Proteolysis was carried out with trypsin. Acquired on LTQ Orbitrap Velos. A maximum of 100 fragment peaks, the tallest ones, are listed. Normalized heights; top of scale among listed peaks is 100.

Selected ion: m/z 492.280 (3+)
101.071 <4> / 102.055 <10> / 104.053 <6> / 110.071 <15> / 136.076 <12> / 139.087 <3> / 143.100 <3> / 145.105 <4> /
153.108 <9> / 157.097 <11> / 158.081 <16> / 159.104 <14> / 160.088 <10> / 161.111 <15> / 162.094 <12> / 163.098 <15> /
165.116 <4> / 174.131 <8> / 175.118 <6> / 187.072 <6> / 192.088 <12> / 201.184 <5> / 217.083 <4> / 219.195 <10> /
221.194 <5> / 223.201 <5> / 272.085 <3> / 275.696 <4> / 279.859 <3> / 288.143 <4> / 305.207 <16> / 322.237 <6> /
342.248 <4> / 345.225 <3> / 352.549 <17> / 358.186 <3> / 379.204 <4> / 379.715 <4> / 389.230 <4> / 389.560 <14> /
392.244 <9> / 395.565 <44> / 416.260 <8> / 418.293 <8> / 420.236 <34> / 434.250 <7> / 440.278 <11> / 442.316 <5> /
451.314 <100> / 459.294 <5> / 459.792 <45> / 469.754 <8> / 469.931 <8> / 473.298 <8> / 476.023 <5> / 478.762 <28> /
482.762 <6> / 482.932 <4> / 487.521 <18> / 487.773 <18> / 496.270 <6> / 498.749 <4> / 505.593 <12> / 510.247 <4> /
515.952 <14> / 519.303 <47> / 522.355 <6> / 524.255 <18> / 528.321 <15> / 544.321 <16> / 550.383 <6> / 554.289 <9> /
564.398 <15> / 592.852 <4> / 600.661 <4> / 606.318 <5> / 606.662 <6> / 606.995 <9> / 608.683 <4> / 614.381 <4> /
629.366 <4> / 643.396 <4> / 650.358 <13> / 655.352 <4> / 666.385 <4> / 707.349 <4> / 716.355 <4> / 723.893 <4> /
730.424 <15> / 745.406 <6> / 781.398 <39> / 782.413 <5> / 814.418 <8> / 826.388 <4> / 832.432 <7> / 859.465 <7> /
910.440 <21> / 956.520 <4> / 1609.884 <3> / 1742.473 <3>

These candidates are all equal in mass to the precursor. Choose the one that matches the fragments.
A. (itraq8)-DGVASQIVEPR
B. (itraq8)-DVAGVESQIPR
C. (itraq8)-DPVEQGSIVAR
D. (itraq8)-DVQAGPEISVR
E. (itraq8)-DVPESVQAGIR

E - (itraq8)-DVPESVQAGIR. Matches (b and y ions) = 2 for A, 5 for B, 6 for C, 5 for D and 13 for E.

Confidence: 99%
Assigned peaks:
175.118	y1
345.225	y3
416.260	y4
544.321	y5
643.396	y6
730.424	y7
859.465	y8
956.520	y9
478.762	y9 2+
420.236	b1
519.303	b2
745.406	b4
832.432	b5
469.754	y9-H2O 2+
814.418	b5-H2O
392.244	a1
101.071	imm Q
102.055	imm E